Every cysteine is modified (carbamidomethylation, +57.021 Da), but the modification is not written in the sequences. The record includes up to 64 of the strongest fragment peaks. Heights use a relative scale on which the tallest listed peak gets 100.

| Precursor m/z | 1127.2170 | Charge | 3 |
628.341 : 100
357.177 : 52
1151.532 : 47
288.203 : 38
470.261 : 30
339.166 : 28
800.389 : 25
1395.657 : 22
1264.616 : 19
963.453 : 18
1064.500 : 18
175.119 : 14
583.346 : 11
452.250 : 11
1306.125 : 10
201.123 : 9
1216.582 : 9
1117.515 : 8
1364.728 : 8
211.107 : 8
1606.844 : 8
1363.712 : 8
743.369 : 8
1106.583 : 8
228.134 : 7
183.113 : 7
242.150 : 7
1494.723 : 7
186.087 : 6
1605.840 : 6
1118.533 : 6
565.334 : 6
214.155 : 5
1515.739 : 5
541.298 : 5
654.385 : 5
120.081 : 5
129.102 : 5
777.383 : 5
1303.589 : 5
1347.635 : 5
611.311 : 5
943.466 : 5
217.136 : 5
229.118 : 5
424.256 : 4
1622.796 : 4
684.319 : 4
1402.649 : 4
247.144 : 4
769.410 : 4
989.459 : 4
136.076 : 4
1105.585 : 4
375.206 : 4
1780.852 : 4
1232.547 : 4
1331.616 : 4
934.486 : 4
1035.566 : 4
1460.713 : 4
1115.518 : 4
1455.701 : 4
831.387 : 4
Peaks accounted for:
175.119	y1 +R
288.203	y2 +I
628.341	y5 +PQD
743.369	y6 +D
800.389	y7 +G
963.453	y8 +Y
1064.500	y9 +T
1151.532	y10 +S
1264.616	y11 +I
1395.657	y12 +M
1494.723	y13 +V
1622.796	y15 +GA
1780.852	y17 +GT
1306.125	y24(2+)
1455.701	y27(2+) +IAD
229.118	b2 +EV
357.177	b3 +Q
470.261	b4 +I
583.346	b5 +I
654.385	b6 +A
769.410	b7 +D
943.466	b18(2+)
611.311	y5-NH3
211.107	b2-H2O
339.166	b3-H2O
452.250	b4-H2O
565.334	b5-H2O
201.123	a2
214.155	int QI-CO
228.134	int VQ
242.150	int QI
684.319	int PDVEKD
120.081	F immonium
136.076	Y immonium
Sequences that fit:
1. EVQIIADPDVEKDFGTGAVMISTYGDPQDIR	0.99
Elemental formula: C147H231N37O52S
Calculated mass: 3378.6290 Da
Explained intensity: 77%
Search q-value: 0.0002
Measured neutral mass: 3378.629 Da

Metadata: The sample: organism: Metallosphaera javensis; material: whole cells; treatment: none (host monoculture). Peptides were produced with trypsin as the protease. Spectra from Orbitrap Exploris 480, fragmentation method HCD.